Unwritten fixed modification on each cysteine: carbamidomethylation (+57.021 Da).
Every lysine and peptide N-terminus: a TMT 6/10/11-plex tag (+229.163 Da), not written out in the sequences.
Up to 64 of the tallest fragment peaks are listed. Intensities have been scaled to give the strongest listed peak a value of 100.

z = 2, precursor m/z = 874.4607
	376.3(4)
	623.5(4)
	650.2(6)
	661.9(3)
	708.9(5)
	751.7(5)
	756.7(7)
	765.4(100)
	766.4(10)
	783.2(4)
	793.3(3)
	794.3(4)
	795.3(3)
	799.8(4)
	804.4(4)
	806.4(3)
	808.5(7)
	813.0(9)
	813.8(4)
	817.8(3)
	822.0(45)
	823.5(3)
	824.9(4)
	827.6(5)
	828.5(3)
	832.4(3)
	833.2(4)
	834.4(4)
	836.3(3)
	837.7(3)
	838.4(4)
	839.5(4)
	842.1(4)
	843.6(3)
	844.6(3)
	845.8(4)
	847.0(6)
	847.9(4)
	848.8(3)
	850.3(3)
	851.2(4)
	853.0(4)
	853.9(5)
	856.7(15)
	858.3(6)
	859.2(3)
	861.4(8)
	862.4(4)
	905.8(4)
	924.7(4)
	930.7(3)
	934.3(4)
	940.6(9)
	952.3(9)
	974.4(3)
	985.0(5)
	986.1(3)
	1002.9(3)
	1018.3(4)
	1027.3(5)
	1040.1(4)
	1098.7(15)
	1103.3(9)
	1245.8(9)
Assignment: ALYDTFSAFGNILS (likely, 80%); else other (unlikely, 20%)
Precursor neutral mass: 1746.907 Da
Identified fragments:
	376.3(4) ?
	623.5(4) ?
	650.2(6) ?
	661.9(3) ?
	708.9(5) ?
	751.7(5) ?
	756.7(7) ?
	765.4(100) a(5)
	766.4(10) ?
	783.2(4) ?
	793.3(3) ?
	794.3(4) ?
	795.3(3) ?
	799.8(4) ?
	804.4(4) ?
	806.4(3) ?
	808.5(7) y(8)
	813.0(9) ?
	813.8(4) ?
	817.8(3) ?
	822.0(45) ?
	823.5(3) ?
	824.9(4) ?
	827.6(5) ?
	828.5(3) ?
	832.4(3) ?
	833.2(4) ?
	834.4(4) ?
	836.3(3) ?
	837.7(3) ?
	838.4(4) ?
	839.5(4) ?
	842.1(4) ?
	843.6(3) ?
	844.6(3) ?
	845.8(4) ?
	847.0(6) ?
	847.9(4) ?
	848.8(3) ?
	850.3(3) ?
	851.2(4) ?
	853.0(4) ?
	853.9(5) ?
	856.7(15) ?
	858.3(6) ?
	859.2(3) ?
	861.4(8) ?
	862.4(4) ?
	905.8(4) ?
	924.7(4) ?
	930.7(3) ?
	934.3(4) ?
	940.6(9) b(6)
	952.3(9) ?
	974.4(3) ?
	985.0(5) ?
	986.1(3) ?
	1002.9(3) ?
	1018.3(4) ?
	1027.3(5) ?
	1040.1(4) ?
	1098.7(15) b(8)
	1103.3(9) ?
	1245.8(9) b(9)

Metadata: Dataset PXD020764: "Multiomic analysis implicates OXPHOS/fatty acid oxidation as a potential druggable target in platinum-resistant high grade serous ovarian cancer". Sample from Homo sapiens. Paired high grade serous ovarian cancer cell lines taken from three patients before and after acquiring platinum resistance were treated with carboplatin (8 and 24 hours) or vehicle, in biological triplicate, and profiled by multiomics to find pathways linked to resistance. These runs are the acetylome of the cell lines, multiplexed as six TMT-10plex groups, each with a pooled bridge channel. The sample: material: cells; health: high grade serous ovarian cancer; extract: acetyl-lysine peptide enrichment (acetylome); multiplexed conditions: cell line pairs (platinum-sensitive and resistant), carboplatin 8 h, 24 h or vehicle, plus bridge channel. Digestion was done with trypsin. Measured on Orbitrap Fusion (CID). Low-resolution MS/MS; allow 0.5 m/z on fragment masses.